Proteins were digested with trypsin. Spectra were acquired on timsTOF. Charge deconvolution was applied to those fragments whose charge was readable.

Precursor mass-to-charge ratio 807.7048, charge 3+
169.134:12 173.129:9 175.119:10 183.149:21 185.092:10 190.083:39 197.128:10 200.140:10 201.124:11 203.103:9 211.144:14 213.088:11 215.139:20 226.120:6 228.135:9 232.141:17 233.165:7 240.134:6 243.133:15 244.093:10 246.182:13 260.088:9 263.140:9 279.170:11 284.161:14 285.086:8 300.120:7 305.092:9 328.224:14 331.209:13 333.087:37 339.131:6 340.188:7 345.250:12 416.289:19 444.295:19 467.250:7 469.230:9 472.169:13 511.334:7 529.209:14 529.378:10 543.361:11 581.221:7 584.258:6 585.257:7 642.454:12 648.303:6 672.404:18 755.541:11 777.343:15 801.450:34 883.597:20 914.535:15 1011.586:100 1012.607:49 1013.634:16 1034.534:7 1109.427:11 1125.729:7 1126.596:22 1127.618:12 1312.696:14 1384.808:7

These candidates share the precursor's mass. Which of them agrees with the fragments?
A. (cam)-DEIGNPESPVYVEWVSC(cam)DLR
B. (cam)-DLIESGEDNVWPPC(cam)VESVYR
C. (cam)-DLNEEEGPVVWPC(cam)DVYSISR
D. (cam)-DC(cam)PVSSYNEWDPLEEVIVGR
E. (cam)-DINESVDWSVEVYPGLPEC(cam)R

D

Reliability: 85%
Assigned peaks: {"y1": 175.119, "y2": 232.141, "internal-PVS": 284.161, "a2": 305.092, "y3": 331.209, "b2": 333.087, "internal-PLE": 340.188, "y4": 444.295, "internal-PLEE": 469.230, "b4": 529.209, "y5": 543.361, "internal-PVSSYN": 648.303, "y6": 672.404, "y7": 801.450, "y8": 914.535, "y9": 1011.586, "b9": 1109.427, "y11": 1312.696}